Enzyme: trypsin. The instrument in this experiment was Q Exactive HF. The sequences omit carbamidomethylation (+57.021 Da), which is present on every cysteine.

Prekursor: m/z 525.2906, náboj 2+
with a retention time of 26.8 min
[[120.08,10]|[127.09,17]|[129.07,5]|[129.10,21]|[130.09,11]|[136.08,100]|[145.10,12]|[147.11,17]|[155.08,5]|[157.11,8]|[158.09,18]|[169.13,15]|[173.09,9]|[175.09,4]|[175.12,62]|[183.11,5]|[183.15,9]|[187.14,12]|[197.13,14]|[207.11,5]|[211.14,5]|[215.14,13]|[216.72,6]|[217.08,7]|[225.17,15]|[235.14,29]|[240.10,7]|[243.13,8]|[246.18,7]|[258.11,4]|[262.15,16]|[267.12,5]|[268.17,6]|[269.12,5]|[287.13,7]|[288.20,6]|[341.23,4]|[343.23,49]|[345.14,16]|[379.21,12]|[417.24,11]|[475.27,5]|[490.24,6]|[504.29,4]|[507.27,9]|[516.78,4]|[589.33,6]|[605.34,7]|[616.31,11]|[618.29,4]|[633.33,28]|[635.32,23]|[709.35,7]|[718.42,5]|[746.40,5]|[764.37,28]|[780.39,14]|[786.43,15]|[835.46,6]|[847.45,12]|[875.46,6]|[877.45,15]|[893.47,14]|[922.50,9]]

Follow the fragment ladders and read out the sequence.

The neutral mass calculated from the precursor m/z 525.2906 and charge 2+ is 1048.567 Da.

In the y series, reading runs from the C-terminus and begins at water plus a proton (19.018):
y1 175.12: +156.10 = R
y3 417.24: +242.12 = possibly E + L/I, or K + N, or N + Q (order not shown)
y5 709.35: +292.11 = possibly E + Y (order not shown)
y6 780.39: +71.04 = A
y7 893.47: +113.08 = L/I
Gap from the last y ion to MH+: 156.10 = R

The b ions, taken from the N-terminus, build up from a proton (1.007):
b(n) 341.23: +340.22 = a stretch of undetermined residues
b(n) 504.29: +163.06 = Y
b(n) 633.33: +129.04 = E
b(n) 875.46: +242.13 = possibly E + L/I, or K + N (order not shown)
Subtract the last b ion from the whole peptide (MH+, less water): 156.10 = R

Result: RLAYE[242.13]R, incomplete where a mass is shown. L = Leu or Ile.

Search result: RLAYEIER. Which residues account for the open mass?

- IE: calculated 242.127, observed 242.13
The peptide's calculated mass is 1048.567 Da.

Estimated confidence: 0.99
Ion assignments:
175.12 → y_1
417.24 → y_3
709.35 → y_5
780.39 → y_6
893.47 → y_7
341.23 → b_3
504.29 → b_4
633.33 → b_5
875.46 → b_7
157.11 → y_1-H2O
158.09 → y_1-NH3
287.13 → y_2-NH3
616.31 → b_5-NH3
605.34 → a_5
516.78 → prec-NH3 2+
136.08 → imm(Y)
Probable second peptide in the scan: ATLEQQGFR, 2+, precursor 525.27. Ions: b_2 173.09, y_3 379.21, y_4 507.27, y_5 635.32, y_6 764.37, y_7 877.45